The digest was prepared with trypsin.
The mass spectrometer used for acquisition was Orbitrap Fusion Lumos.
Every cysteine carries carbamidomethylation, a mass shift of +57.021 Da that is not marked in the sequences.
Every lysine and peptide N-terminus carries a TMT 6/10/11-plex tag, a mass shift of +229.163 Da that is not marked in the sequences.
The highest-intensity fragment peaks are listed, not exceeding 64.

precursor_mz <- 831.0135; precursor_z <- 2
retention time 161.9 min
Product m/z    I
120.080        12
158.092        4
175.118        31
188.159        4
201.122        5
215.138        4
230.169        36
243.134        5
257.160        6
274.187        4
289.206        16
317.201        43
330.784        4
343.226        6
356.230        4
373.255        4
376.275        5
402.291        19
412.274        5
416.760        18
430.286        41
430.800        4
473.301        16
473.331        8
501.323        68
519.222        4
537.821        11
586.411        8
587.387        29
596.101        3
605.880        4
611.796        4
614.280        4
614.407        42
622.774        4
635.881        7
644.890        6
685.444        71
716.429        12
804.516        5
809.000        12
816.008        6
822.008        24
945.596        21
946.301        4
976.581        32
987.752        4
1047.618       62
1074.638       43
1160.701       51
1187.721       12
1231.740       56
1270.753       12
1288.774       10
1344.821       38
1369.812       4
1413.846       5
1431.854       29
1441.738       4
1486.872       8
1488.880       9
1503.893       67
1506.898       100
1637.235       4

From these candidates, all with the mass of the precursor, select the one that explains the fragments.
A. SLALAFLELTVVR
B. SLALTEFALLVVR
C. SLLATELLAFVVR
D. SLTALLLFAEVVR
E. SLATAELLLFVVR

A, i.e. SLALAFLELTVVR. For the b and y ions, the match counts are 19 for A, 12 for B, 10 for C, 8 for D and 10 for E.

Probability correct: 99%
Assigned peaks: 175.12 (y1), 274.19 (y2), 373.26 (y3), 587.39 (y5), 716.43 (y6), 976.58 (y8), 1047.62 (y9), 1160.70 (y10), 1231.74 (y11), 1344.82 (y12), 317.20 (b1), 430.29 (b2), 501.32 (b3), 614.41 (b4), 685.44 (b5), 945.60 (b7), 1074.64 (b8), 1187.72 (b9), 1288.77 (b10), 158.09 (y1-NH3), 257.16 (y2-NH3), 356.23 (y3-NH3), 412.27 (b2-H2O), 1270.75 (b10-H2O), 289.21 (a1), 402.29 (a2), 473.33 (a3), 586.41 (a4), 822.01 (precursor-H2O++), 201.12 (internal TV), 215.14 (internal LT), 243.13 (internal LE), 120.08 (immonium F), 230.17 (whole tag)